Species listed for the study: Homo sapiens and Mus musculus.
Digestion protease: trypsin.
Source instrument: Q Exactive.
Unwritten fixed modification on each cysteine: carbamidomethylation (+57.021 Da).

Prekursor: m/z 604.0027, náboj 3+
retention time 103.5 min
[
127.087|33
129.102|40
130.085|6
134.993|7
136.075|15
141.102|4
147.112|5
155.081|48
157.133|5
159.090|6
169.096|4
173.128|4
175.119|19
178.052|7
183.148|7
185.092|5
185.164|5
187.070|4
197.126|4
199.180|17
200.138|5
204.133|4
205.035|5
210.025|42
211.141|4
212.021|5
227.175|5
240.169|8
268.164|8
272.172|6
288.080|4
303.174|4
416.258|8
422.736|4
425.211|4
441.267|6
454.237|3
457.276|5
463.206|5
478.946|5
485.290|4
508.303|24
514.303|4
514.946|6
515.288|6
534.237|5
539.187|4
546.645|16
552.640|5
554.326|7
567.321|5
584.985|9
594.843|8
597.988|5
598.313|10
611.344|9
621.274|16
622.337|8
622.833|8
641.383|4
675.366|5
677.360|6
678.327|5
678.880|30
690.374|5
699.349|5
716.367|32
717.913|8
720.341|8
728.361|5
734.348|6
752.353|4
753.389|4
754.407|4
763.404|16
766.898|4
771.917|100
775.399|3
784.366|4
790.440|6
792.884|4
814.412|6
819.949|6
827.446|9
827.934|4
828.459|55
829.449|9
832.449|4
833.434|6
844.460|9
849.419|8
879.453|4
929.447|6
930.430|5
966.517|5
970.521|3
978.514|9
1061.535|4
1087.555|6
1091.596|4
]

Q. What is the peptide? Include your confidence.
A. GPIWLRGWKGNELQR (confidence 99%)

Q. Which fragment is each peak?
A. 175.119 is y1, 303.174 is y2, 416.258 is y3, 716.367 is y6, 844.460 is y7, 422.736 is y7++, 1087.555 is y9, 622.337 is y10++, 678.880 is y11++, 771.917 is y12++, 514.946 is y12+++, 828.459 is y13++, 552.640 is y13+++, 155.081 is b2, 268.164 is b3, 454.237 is b4, 567.321 is b5, 966.517 is b8, 754.407 is b13++, 699.349 is y6-NH3, 827.446 is y7-NH3, 763.404 is y12-NH3++, 819.949 is y13-NH3++, 127.087 is a2, 240.169 is a3, 597.988 is p-H2O+++, 183.148 is int(PI-CO), 211.141 is int(PI), 159.090 is immonium W, 622.833 is y10++ M+1